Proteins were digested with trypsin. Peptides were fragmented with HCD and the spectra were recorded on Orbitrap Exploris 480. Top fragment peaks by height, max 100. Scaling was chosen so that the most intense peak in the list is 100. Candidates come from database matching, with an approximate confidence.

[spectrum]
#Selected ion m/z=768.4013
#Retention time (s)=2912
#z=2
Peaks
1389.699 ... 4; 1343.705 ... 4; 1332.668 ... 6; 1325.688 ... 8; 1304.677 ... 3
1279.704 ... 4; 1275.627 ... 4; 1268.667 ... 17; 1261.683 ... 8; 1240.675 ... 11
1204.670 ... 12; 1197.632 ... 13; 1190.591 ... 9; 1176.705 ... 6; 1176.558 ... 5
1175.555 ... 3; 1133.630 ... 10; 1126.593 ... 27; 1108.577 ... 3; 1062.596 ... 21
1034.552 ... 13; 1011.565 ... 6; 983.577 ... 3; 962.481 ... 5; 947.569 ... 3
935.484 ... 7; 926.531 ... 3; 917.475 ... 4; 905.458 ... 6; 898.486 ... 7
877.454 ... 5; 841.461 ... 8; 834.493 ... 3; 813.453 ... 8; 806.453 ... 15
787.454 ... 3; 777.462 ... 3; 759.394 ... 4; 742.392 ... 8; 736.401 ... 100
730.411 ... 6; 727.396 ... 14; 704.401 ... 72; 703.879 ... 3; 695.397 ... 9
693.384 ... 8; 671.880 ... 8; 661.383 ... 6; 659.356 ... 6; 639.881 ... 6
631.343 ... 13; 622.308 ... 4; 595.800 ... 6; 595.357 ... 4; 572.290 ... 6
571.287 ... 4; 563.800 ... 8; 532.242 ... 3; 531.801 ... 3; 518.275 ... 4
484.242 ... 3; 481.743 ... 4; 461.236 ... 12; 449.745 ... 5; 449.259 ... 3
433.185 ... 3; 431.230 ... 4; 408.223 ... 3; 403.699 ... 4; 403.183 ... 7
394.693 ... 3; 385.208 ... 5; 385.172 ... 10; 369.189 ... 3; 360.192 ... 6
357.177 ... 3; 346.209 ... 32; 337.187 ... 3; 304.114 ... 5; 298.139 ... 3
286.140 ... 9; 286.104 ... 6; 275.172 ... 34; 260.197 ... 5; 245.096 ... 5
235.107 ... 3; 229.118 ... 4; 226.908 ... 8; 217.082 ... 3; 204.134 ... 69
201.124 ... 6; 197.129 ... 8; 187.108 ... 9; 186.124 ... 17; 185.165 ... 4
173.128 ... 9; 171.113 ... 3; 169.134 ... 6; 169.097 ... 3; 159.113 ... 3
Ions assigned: y2 +GK (204.134) | y3 +A (275.172) | y4 +A (346.209) | y5 +D (461.236) | y7 +GL (631.343) | y8 +V (730.411) | y9 +M(ox) (877.454) | y13²⁺ (703.879) | b3 +EM(ox)R (433.185) | b5 +IL (659.356) | b7 +M(ox)V (905.458) | b8 +G (962.481) | b8²⁺ (481.743) | b10 +LD (1190.591) | b10²⁺ (595.800) | b12 +AA (1332.668) | b13 +G (1389.699) | y2-H2O (186.124) | y2-NH3 (187.108) | y9-CH4SO (813.453) | y10-CH4SO (926.531) | y13-CH4SO²⁺ (671.880) | b3-CH4SO (369.189) | b5-CH4SO (595.357) | b6-CH4SO (742.392) | b7-CH4SO (841.461) | b8-CH4SO (898.486) | b9-CH4SO (1011.565) | b10-CH4SO (1126.593) | b11-CH4SO (1197.632) | b11-H2O²⁺ (622.308) | b12-CH4SO (1268.667) | b13-CH4SO (1325.688) | a12 (1304.677) | precursor-CH4SO²⁺ (736.401) | precursor-H2O²⁺ (759.394) | internal GLD (286.140) | internal GLDA (357.177) | internal VGLD (385.208)
Leading candidate: EM(ox)RILM(ox)VGLDAAGK, 0.99
Calculated mass: 1534.7847 Da
Mass error: +2.2 ppm
Explained intensity: 54%
Backbone bonds with an ion: 11 of 13
Measured neutral mass: 1534.788 Da
Residues whose order the peaks leave open: M2-R3